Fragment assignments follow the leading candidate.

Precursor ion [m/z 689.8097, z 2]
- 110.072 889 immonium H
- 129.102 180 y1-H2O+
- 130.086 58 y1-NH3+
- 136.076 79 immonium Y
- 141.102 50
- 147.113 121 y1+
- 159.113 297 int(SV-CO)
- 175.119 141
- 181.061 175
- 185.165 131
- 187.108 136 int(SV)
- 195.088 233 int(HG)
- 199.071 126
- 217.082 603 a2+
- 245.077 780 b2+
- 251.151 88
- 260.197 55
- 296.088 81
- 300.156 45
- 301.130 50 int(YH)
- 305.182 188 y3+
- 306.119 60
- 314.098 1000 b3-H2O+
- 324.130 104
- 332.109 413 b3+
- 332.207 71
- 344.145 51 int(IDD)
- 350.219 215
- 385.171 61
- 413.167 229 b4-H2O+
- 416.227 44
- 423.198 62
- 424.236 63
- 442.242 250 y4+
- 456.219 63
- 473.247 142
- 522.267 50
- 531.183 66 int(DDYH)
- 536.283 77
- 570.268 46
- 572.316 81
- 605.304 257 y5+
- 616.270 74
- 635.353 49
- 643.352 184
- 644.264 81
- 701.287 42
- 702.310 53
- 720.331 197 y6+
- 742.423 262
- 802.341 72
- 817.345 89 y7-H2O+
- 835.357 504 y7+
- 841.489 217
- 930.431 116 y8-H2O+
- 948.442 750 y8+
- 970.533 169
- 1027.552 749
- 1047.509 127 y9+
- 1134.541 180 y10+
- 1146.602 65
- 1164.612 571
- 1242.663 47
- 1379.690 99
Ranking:
* DESVIDDYHGTK (confidence 99%)
Intensity explained: 62%
Observed mass: 1377.605 Da
Order not fixed by the main ion series: D1-E2, G10-T11

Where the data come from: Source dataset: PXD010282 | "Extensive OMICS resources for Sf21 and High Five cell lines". The study covers Spodoptera frugiperda and Trichoplusia ni. The sample: strain: Sf21; material: cells; extract: tryptic peptides, high pH reversed-phase prefractionated; method: MaxQuant Andromeda peak list, HCD FTMS. Protease for the digest: trypsin. The peak lists were processed by MaxQuant, which moves fragments of known charge to their 1+ m/z.